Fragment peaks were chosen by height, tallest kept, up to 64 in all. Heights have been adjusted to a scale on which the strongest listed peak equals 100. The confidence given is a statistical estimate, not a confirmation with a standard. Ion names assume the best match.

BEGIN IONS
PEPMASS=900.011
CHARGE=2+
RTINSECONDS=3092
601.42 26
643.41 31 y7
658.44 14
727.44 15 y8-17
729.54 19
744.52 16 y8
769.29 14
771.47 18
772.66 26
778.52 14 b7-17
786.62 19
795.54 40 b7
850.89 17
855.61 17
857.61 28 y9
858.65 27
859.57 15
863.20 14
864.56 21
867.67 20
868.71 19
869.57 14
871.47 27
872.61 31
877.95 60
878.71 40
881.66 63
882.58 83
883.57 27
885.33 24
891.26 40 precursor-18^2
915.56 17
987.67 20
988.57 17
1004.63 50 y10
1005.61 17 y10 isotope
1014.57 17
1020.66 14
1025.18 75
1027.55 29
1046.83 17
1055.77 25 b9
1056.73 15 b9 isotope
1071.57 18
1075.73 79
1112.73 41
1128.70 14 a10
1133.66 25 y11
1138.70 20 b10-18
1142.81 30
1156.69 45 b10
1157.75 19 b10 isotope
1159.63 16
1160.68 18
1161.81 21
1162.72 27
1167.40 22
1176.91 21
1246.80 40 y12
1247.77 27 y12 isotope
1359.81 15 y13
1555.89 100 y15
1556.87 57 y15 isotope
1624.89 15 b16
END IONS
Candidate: SRPVILEFLTPGGGTVR
Estimated confidence: 99%
Other contenders: -
PTMs: none
Calculated mass: 1798.0101 Da
Bond coverage: 9 of 16
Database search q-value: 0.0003
Protein match: VWFA domain-containing protein (CHLRE_09g401900v5, A0A2K3DCR6)
Measured neutral mass: 1798.007 Da
Order not fixed by the main ion series: S1-R2, P3-V4, P11-V16

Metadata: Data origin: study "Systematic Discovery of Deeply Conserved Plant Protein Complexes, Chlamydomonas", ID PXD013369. Sample species: Chlamydomonas reinhardtii. Experimental condition: run type: fraction series; material: whole cells; fraction: 50. Proteolytic enzyme: trypsin. These are CID spectra. Expect fragment mass errors of up to 0.5 m/z.